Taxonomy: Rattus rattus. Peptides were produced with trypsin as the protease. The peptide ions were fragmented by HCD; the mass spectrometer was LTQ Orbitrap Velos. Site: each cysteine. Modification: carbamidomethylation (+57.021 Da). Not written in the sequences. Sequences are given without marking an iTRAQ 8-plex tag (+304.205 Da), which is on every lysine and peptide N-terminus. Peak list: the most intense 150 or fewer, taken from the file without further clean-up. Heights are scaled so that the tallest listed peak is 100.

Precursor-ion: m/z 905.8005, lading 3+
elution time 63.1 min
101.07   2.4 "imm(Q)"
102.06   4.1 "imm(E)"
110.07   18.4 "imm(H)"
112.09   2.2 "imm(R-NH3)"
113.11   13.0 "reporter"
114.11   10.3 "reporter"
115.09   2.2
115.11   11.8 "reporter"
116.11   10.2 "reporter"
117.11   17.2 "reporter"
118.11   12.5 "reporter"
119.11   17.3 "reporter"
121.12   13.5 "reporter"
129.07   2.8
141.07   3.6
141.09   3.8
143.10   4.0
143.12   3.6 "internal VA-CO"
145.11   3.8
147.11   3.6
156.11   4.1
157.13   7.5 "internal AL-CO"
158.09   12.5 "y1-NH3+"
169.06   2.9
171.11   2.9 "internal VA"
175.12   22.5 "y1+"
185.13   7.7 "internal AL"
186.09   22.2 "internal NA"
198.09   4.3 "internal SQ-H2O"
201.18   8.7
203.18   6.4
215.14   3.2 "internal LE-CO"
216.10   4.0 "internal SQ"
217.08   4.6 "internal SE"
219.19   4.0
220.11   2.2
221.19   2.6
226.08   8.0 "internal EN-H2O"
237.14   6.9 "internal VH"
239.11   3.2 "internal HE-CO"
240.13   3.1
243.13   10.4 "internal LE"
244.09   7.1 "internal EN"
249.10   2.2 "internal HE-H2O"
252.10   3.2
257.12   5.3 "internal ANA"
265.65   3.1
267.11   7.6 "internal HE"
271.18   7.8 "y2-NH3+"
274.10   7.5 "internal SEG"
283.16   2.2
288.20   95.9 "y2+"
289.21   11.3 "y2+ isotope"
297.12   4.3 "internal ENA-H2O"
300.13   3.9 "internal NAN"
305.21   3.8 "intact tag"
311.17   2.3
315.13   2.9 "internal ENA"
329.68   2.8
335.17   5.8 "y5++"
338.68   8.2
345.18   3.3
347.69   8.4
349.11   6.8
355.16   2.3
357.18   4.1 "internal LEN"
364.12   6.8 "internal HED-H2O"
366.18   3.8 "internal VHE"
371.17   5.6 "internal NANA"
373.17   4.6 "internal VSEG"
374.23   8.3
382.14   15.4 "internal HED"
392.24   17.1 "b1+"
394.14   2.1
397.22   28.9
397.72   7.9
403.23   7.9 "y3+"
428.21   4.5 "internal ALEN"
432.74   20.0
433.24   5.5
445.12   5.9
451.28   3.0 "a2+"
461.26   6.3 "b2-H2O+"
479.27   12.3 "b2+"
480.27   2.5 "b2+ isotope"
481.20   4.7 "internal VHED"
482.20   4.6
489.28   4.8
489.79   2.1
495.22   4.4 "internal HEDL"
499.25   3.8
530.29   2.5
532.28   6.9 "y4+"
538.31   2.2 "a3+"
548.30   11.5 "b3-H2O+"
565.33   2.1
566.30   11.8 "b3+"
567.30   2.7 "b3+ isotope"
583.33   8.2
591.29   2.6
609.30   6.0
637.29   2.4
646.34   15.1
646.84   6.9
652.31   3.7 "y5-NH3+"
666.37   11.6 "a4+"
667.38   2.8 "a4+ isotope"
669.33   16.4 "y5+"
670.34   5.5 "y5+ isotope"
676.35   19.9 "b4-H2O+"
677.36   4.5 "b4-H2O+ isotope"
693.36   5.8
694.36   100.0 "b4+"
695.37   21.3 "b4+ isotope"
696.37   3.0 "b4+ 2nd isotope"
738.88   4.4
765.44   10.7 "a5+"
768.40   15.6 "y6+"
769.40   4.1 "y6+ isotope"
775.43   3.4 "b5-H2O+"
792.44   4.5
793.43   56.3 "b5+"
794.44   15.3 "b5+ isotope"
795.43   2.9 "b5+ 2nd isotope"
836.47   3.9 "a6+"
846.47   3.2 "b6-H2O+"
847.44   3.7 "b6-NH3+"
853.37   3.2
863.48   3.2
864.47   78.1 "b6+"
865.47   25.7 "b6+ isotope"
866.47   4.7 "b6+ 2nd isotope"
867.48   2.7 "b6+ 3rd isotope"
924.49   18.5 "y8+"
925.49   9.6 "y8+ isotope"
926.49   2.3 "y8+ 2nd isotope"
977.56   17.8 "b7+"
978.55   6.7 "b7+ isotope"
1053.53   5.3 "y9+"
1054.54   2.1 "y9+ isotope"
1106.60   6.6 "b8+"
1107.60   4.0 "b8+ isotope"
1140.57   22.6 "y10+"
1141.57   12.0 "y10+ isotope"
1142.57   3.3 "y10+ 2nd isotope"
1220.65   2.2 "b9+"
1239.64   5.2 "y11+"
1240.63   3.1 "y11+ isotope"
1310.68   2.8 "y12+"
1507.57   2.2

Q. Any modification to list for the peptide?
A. No.

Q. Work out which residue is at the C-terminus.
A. Arginine, symbol R.

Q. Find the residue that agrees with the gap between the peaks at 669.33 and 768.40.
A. They sit 99.07 apart, and that matches valine (V) (residue mass 99.07).

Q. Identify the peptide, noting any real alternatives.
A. SSSQVALENANAVSEGVVHEDLR
Assignment confidence: very strong, 99%

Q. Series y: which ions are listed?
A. y1, y2, y3, y4, y5, y6, y8, y9, y10, y11 and y12.

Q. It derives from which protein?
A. Nucleolar protein 56 (Nop56, F7FCF9, Rattus norvegicus), residues 55 to 77; it is shared, with other genes numbering 1.

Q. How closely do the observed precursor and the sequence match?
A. Calculated m/z 905.7999 implies an error of +0.7 ppm.